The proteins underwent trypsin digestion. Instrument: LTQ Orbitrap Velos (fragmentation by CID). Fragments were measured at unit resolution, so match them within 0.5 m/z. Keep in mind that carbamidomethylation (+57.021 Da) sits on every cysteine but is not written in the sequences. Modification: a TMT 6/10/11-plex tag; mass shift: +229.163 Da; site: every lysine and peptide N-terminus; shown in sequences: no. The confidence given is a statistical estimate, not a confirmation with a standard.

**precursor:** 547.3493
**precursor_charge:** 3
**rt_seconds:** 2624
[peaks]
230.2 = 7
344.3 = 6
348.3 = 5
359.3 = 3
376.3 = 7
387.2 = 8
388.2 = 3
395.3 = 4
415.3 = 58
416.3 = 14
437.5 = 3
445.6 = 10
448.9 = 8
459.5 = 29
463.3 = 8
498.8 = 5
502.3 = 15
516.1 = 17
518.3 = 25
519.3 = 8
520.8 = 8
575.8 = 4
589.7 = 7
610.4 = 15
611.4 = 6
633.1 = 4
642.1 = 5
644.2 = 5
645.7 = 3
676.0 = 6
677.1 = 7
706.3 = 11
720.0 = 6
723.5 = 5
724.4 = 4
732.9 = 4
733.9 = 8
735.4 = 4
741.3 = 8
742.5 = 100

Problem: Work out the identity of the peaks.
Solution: 376.3 is y1 +K | 463.3 is y2 +S | 610.4 is y3 +F | 723.5 is y4 +I | 459.5 is b4++ | 516.1 is b5++ +I | 633.1 is b7++ +FS | 359.3 is y1-NH3 | 611.4 is y3 M+1

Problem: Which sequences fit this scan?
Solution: TKTQIFSK
Probability correct: 99%

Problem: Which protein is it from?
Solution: GOLD domain-containing protein (PCAL00307_LOCUS18359, A0A7S4A416), residues 136 to 143 (not unique: other genes encoding it, 1).

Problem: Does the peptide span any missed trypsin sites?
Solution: The count is 1, after K2.

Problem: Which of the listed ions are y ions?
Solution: y1, y2, y3 and y4.

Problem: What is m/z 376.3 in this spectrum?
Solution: For m/z 376.3, the assignment is y1: the last residue (K), charge 1+.